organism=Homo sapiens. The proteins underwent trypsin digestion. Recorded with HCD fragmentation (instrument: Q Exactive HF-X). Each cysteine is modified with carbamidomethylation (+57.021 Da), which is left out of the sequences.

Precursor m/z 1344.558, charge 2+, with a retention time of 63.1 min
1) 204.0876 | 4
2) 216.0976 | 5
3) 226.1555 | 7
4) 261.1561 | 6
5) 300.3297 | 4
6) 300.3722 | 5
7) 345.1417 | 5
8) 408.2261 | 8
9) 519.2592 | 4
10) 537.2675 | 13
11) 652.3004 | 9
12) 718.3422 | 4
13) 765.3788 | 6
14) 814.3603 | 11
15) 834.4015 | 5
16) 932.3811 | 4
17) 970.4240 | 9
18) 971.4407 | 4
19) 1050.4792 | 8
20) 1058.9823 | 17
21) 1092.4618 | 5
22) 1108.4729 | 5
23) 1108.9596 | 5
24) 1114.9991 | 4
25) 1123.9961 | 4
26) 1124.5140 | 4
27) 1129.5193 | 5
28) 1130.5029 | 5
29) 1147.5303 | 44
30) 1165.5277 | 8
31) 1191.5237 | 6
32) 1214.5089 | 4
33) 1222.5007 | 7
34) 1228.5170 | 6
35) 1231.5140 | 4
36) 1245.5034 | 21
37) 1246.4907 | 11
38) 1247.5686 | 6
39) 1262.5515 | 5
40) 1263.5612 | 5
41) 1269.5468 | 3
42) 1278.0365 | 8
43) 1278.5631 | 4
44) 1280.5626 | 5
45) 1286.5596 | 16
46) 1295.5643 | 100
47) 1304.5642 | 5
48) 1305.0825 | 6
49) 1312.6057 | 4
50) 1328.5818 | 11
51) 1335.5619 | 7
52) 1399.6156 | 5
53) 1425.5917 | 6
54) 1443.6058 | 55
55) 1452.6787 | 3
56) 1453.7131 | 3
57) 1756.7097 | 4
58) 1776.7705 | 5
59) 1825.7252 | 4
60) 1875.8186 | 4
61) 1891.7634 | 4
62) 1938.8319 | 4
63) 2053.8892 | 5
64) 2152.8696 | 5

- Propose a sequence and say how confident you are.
  1) SQEEPKDTFEHDPSES[+79.9663]IDEFNK | very high, 98%

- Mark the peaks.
  216.0976,b2
226.1555,int. PK
261.1561,y2
345.1417,b3
408.2261,y3
519.2592,y4-H2O
537.2675,y4
652.3004,y5
718.3422,int. PKDTFE
765.3788,y6
814.3603,b7
834.4015,y7-H3PO4
932.3811,y7
1050.4792,y9-H3PO4
1058.9823,y18-H3PO4++
1147.5303,y10-H3PO4
1191.5237,b10
1222.5007,b21-H3PO4++
1245.5034,y10
1262.5515,y11-H3PO4
1263.5612,y11-H3PO4 isotope
1295.5643,prec-H3PO4++
1328.5818,b11
1335.5619,prec-H2O++
1399.6156,y12-H3PO4
1425.5917,b12-H2O
1443.6058,b12
1776.7705,y15-H3PO4
1938.8319,b17-H3PO4
2053.8892,b18-H3PO4

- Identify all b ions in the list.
  b2, b3, b7, b10, b11 and b12.